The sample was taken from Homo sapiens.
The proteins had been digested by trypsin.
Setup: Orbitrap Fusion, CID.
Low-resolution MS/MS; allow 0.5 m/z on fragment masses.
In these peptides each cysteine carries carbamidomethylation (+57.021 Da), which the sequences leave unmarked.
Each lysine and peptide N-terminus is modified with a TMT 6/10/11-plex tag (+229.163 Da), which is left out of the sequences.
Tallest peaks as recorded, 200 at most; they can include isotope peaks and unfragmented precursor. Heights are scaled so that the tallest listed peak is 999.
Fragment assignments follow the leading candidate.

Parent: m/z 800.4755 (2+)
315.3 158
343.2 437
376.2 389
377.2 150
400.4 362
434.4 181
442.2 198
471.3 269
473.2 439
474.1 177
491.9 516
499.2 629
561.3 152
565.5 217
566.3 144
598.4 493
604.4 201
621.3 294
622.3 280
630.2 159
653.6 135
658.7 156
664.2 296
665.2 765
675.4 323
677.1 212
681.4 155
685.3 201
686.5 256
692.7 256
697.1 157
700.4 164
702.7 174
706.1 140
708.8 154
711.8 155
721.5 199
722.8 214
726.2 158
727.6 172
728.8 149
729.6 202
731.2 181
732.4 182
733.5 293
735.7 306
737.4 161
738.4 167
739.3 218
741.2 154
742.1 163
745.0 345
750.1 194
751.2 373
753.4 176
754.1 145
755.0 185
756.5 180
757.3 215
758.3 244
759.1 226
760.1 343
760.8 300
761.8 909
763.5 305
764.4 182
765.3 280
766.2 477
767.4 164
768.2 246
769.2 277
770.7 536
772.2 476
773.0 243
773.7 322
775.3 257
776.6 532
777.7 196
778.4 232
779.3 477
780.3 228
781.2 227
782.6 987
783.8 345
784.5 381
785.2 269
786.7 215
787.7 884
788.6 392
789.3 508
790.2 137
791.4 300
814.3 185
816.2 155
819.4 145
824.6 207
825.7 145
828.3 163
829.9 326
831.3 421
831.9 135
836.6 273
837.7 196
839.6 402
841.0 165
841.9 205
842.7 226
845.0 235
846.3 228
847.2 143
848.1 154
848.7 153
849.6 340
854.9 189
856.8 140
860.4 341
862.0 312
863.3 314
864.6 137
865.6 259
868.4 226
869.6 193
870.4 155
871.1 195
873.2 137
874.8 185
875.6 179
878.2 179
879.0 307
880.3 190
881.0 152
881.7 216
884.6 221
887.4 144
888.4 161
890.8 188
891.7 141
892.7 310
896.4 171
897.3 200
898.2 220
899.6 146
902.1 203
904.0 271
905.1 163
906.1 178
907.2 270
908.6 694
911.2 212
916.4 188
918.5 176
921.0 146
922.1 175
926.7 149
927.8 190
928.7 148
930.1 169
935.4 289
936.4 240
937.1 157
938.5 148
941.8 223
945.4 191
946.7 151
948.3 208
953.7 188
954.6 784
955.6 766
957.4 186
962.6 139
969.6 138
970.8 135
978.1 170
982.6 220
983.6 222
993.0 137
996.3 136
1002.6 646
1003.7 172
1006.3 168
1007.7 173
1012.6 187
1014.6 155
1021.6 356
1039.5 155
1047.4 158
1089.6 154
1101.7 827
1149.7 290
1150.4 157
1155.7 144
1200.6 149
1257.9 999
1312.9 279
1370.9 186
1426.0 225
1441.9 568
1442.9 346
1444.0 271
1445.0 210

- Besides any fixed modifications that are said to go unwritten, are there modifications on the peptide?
  No, none.

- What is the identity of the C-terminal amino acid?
  R, arginine.

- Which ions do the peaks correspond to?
  y6+	839.6
y7+	1002.6
y8+	1101.7
y9+	1200.6
y10+	1257.9
b1+	343.2
b2+	400.4
b3+	499.2
b4+	598.4
b6+	908.6
b7+	1021.6
b8+	1149.7
b9+	1312.9
b10+	1426.0
a1+	315.3
precursor-H2O++	791.4

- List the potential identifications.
  LGVVYFLQYIR (very strong)

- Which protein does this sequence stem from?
  Protein sel-1 homolog 1 (SEL1L, Q9UBV2), residues 712 to 722.